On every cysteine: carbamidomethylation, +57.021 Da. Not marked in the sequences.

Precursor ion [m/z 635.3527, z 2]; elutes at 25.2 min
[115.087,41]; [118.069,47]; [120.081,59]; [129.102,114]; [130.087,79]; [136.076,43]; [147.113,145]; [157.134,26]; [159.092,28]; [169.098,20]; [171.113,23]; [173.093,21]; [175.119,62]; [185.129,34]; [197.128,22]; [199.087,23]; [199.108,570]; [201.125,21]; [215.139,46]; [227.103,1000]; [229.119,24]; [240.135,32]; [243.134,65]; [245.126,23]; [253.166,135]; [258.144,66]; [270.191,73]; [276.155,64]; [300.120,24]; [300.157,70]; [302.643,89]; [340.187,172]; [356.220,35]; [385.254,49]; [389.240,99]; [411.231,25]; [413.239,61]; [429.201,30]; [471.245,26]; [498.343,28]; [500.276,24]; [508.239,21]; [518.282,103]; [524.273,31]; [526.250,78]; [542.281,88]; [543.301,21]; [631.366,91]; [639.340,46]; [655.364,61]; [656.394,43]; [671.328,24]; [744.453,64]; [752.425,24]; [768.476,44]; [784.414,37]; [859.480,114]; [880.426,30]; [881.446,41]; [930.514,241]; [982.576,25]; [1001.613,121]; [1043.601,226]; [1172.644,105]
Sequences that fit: {"PEIADIIELEK": "99%"}
Monoisotopic mass: 1268.6864 Da; Precursor error: +3.5 ppm; Share of listed intensity explained: 73%; Cleavages seen: 10 of 10; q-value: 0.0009; From protein: Serine hydroxymethyltransferase (LOC100843106, I1GNI8); Protein positions: 56-66; Taxon: Brachypodium distachyon; Residues the ladder does not order: none
Annotated peaks: 129.102 -> y1-H2O | 130.087 -> y1-NH3 | 147.113 -> y1 | 157.134 -> internal-IA-CO | 185.129 -> internal-IA | 199.108 -> a2 | 201.125 -> internal-DI-CO | 215.139 -> internal-EI-CO | 227.103 -> b2 | 229.119 -> internal-DI | 243.134 -> internal-EI | 258.144 -> y2-H2O | 276.155 -> y2 | 300.157 -> internal-IAD | 340.187 -> b3 | 356.220 -> internal-IIE | 389.240 -> y3 | 413.239 -> internal-IADI | 429.201 -> internal-EIAD | 471.245 -> internal-DIIE | 500.276 -> y4-H2O | 508.239 -> b5-H2O | 518.282 -> y4 | 526.250 -> b5 | 631.366 -> y5 | 639.340 -> b6 | 744.453 -> y6 | 752.425 -> b7 | 859.480 -> y7 | 930.514 -> y8 | 1043.601 -> y9 | 1172.644 -> y10

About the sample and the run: Species: Brachypodium distachyon. The sample: material: leaf; health: healthy; extract: co-immunoprecipitation eluate, in-gel trypsin digest. Cleavage enzyme: trypsin. The instrument in this experiment was Q Exactive HF; ions were fragmented by HCD.